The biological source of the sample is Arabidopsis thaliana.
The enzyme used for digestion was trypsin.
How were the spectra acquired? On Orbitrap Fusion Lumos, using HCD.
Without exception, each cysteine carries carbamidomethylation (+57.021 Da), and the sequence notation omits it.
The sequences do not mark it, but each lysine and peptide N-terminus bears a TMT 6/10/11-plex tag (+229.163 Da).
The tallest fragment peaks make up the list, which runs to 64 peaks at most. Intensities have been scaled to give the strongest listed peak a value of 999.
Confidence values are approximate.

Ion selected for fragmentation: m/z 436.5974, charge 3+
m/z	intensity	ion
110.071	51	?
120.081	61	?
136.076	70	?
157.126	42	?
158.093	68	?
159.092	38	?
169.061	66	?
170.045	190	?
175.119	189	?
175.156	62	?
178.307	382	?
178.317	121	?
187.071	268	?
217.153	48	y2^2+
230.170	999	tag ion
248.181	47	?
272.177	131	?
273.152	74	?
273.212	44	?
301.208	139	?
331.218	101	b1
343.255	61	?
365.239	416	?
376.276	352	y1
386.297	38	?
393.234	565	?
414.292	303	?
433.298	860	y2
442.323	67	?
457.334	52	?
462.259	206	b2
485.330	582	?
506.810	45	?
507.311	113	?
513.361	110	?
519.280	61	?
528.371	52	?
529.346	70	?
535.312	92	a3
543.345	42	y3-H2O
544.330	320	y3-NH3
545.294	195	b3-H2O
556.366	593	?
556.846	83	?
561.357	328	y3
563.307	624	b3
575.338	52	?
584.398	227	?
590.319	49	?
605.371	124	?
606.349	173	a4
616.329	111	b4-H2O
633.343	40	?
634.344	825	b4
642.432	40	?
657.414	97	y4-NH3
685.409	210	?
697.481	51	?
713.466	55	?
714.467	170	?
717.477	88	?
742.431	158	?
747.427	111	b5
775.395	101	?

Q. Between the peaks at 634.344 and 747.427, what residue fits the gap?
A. The gap is 113.083, which matches leucine or isoleucine (L/I), residue mass 113.084.

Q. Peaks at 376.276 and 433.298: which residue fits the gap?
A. Peak-to-peak difference 57.022; matches glycine (G), residue mass 57.021.

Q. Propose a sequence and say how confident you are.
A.
* TMTALQGK (99%)

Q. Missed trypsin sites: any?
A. No missed cleavages.

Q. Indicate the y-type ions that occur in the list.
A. y1, y2 and y3.

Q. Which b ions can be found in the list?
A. b1, b2, b3, b4 and b5.